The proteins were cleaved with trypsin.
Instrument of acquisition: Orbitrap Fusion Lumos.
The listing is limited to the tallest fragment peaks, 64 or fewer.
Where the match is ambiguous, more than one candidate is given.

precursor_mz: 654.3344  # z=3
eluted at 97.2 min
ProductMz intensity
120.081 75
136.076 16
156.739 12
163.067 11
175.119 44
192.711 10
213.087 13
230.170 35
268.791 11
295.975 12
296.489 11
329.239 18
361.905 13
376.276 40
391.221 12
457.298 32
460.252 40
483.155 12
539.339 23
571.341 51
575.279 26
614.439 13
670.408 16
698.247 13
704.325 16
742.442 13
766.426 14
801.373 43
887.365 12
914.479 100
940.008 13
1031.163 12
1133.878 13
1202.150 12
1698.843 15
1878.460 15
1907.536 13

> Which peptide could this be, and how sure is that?
1. [TMT6plex]-VQNVEDFVPEDGLDR (confidence 0.99)

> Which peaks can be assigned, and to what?
immonium F at 120.081, y1 at 175.119, tag ion at 230.170, b1 at 329.239, b2 at 457.298, y4 at 460.252, b3 at 571.341, y5 at 575.279, b4 at 670.408, y6 at 704.325, y7 at 801.373, b6 at 914.479